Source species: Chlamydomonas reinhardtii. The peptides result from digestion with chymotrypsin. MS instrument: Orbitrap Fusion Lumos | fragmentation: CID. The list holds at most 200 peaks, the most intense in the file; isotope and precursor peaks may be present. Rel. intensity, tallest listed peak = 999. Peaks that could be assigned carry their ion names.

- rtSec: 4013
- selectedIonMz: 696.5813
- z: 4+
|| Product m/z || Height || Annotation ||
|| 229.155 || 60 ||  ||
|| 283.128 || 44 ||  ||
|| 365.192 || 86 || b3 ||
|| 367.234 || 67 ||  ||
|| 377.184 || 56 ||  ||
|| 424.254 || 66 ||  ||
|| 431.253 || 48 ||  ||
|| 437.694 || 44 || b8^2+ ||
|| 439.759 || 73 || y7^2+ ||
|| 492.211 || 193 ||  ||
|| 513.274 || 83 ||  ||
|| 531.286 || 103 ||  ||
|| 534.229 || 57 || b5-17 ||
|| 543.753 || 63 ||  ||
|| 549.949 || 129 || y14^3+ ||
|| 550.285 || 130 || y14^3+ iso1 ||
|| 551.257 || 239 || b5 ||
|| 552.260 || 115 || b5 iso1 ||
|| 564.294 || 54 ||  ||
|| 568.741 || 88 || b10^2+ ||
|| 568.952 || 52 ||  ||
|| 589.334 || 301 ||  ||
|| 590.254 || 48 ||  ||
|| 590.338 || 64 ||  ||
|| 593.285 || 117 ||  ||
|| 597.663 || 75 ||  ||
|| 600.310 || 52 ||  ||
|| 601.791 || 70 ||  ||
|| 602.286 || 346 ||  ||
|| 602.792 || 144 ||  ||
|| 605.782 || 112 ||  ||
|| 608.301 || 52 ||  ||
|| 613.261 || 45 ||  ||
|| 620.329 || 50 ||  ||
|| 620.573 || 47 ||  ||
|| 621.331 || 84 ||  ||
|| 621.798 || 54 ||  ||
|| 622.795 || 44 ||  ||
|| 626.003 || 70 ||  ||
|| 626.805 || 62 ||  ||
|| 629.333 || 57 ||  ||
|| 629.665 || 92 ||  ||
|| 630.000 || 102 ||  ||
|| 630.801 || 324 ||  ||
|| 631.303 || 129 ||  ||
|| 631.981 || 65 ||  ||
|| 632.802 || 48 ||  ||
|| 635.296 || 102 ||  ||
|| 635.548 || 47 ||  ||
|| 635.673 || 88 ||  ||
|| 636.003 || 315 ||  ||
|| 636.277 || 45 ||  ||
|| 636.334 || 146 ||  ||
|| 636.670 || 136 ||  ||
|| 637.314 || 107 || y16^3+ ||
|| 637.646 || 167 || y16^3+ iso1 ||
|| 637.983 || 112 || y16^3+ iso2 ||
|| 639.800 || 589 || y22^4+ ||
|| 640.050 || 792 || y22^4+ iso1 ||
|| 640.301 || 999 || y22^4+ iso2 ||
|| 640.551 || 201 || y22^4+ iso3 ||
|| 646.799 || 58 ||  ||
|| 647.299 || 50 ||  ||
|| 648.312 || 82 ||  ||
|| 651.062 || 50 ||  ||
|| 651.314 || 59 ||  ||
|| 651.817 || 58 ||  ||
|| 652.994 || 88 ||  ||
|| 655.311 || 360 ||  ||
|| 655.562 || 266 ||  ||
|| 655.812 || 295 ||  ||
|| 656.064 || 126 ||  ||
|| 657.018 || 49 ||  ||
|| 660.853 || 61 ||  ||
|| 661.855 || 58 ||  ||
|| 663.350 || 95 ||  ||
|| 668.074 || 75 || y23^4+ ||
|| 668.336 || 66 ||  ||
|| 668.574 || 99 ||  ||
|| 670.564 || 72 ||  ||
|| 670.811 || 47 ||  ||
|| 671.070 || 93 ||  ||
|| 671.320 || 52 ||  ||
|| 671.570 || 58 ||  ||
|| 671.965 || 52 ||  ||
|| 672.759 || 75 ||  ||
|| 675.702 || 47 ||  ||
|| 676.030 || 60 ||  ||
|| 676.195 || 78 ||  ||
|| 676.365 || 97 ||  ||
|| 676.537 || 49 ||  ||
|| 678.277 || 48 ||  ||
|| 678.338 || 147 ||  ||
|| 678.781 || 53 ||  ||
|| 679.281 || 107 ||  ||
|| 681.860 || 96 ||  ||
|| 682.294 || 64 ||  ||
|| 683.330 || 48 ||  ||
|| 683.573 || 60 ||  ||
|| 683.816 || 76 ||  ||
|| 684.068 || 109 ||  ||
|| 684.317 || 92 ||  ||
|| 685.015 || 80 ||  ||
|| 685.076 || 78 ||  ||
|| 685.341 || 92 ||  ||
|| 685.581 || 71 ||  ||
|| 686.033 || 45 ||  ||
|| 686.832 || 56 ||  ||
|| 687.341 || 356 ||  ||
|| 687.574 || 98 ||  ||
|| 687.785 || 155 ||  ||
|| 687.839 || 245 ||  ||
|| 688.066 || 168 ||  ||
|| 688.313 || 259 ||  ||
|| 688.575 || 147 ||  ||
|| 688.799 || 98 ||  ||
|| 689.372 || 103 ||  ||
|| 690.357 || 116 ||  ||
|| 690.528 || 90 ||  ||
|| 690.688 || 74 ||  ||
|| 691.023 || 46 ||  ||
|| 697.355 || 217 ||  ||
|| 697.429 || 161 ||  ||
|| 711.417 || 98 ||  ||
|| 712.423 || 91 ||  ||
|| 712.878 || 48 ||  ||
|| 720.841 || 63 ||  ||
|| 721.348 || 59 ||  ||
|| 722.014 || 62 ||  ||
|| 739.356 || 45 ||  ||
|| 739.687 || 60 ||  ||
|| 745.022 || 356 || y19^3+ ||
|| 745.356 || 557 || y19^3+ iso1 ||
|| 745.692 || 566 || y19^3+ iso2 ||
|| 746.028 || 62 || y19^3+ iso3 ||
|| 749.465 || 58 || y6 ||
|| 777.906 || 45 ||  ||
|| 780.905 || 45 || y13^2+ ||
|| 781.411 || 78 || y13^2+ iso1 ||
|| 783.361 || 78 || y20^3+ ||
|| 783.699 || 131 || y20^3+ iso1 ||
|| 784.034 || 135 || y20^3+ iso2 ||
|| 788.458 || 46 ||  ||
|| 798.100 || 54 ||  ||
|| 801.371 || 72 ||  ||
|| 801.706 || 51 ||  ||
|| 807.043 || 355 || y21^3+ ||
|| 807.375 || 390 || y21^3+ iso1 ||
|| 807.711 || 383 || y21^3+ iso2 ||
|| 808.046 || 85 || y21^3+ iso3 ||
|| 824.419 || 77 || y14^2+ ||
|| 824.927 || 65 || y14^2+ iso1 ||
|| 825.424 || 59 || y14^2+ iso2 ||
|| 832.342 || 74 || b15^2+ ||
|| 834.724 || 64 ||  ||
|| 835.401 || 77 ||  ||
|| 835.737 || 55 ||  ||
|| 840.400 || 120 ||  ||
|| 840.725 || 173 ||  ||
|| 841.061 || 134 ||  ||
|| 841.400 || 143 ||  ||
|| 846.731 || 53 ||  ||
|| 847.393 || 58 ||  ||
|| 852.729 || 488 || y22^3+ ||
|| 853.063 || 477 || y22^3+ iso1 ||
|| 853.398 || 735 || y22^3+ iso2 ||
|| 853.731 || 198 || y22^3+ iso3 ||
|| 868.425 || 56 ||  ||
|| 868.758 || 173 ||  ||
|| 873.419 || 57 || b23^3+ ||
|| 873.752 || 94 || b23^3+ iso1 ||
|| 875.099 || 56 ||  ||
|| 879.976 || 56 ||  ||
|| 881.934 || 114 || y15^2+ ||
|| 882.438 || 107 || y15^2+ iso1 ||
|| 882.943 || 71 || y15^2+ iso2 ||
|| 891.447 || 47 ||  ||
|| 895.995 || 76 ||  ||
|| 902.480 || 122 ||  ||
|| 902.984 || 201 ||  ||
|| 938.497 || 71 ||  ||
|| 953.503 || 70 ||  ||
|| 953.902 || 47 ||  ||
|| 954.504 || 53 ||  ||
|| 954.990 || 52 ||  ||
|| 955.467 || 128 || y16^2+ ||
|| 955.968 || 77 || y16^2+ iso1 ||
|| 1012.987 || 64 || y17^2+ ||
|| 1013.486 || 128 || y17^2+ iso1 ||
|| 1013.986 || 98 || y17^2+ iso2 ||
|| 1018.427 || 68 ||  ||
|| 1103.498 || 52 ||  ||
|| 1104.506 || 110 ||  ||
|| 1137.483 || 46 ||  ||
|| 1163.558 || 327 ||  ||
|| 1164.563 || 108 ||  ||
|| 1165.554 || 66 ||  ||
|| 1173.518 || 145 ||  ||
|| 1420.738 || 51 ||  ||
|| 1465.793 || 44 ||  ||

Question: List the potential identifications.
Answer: NLHADAHDFDSHTSDLEEISRKVF
P(correct): 0.99